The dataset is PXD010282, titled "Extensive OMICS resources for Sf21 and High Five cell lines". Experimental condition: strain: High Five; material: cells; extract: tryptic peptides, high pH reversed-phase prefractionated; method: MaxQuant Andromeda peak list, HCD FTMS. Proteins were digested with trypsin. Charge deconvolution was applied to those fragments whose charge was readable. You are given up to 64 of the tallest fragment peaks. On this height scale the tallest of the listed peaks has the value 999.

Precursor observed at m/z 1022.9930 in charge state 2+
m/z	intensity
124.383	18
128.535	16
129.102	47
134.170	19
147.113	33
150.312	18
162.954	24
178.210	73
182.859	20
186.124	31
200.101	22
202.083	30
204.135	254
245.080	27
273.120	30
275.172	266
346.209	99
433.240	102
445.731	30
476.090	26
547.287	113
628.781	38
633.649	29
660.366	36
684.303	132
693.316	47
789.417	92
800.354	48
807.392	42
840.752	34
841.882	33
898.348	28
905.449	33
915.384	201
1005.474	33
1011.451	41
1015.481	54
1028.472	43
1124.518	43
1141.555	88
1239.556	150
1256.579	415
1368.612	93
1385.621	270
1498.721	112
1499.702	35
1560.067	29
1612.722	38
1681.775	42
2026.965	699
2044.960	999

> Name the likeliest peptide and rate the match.
QAEAERDDLLDELNSAAGK (99%)

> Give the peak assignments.
129.102 is y1-H2O, 147.113 is y1, 186.124 is y2-H2O, 200.101 is b2, 202.083 is int. NS, 204.135 is y2, 273.120 is int. NSA, 275.172 is y3, 346.209 is y4, 433.240 is y5, 547.287 is y6, 628.781 is b11²⁺, 660.366 is y7, 684.303 is b12-H2O²⁺, 693.316 is b12²⁺, 789.417 is y8, 800.354 is b7, 841.882 is b15-NH3²⁺, 898.348 is b8-NH3, 915.384 is b8, 1011.451 is b9-NH3, 1028.472 is b9, 1124.518 is b10-NH3, 1141.555 is b10, 1239.556 is b11-NH3, 1256.579 is b11, 1368.612 is b12-NH3, 1385.621 is b12, 1498.721 is b13, 1612.722 is b14, 1681.775 is b15-H2O

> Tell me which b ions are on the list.
b2, b7, b8, b9, b10, b11, b12, b13 and b14.

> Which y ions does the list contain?
y1, y2, y3, y4, y5, y6, y7 and y8.

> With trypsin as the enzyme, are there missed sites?
Yes, 1; the enzyme did not cut after R6.